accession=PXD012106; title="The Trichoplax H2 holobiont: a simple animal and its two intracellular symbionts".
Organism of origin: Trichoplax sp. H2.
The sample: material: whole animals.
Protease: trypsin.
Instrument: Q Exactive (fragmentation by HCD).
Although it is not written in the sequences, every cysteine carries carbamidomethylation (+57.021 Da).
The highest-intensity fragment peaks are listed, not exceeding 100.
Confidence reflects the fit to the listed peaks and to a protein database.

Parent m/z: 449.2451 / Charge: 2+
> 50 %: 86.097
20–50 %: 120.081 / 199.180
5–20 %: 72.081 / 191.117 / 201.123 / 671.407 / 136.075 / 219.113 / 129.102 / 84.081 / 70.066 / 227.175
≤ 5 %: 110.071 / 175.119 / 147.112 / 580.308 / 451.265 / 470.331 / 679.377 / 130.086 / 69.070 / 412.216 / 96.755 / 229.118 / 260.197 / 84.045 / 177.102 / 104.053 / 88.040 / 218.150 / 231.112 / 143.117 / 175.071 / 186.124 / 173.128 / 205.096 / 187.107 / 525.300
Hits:
1. FAVEYIR, 0.98
PTMs: none | Formula: C43H64N10O11 | Calculated monoisotopic mass: 896.4756 Da | Precursor mass error: +0.0 ppm | Bond coverage: 4 of 6 | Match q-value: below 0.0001 | Protein: J domain-containing protein (TRIADDRAFT_21978, B3RR77) | Position in protein: 294-300 | Neutral mass: 896.476 Da | Stretches of unproven order: F1-A2, Y5-I6
Identified fragments: 86.097 [imm(L/I)]; 120.081 [imm(F)]; 72.081 [imm(V)]; 191.117 [a_2]; 201.123 [VE-CO internal]; 136.075 [imm(Y)]; 219.113 [b_2]; 175.119 [y_1]; 580.308 [y_4]; 451.265 [y_3]; 679.377 [y_5]; 229.118 [VE internal]; 84.045 [imm(E-H2O)]